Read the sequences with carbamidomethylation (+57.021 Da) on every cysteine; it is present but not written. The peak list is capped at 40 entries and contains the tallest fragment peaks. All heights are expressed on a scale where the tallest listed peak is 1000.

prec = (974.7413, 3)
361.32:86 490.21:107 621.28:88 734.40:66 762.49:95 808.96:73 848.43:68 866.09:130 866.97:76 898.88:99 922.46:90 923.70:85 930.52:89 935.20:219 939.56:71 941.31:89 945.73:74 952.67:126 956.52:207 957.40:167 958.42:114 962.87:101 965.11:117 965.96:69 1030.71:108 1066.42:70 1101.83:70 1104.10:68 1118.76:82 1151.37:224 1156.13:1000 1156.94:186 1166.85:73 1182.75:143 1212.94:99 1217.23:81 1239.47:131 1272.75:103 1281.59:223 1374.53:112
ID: ESQNTCAALTTFQECDMSNLMEWR (0.90)
Modifications: only the fixed ones
Chemical formula: C119H184N34O44S4
Theoretical neutral mass: 2921.2088 Da
Precursor error: -2.3 ppm
Matched intensity: 27%
Backbone bonds with an ion: 8 of 23
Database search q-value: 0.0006
Observed mass: 2921.202 Da
Order not shown by the fragments: E1-C6, A7-M17
Labelled peaks: 361.32 -> y2, 490.21 -> y3, 621.28 -> y4, 734.40 -> y5, 848.43 -> y6, 935.20 -> y7, 1101.83 -> y18++, 1151.37 -> b20++, 1217.23 -> b21++, 1272.75 -> b22-H2O++, 1281.59 -> b22++, 1374.53 -> b23++

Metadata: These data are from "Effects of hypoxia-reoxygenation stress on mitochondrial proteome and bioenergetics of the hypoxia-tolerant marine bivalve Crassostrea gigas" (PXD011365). Sampled organism(s): Magallana gigas. Sample details: material: gill mitochondria; extract: phosphoprotein-enriched mitochondrial proteins. For digestion, trypsin was used. Fragments were measured at unit resolution, so match them within 0.5 m/z.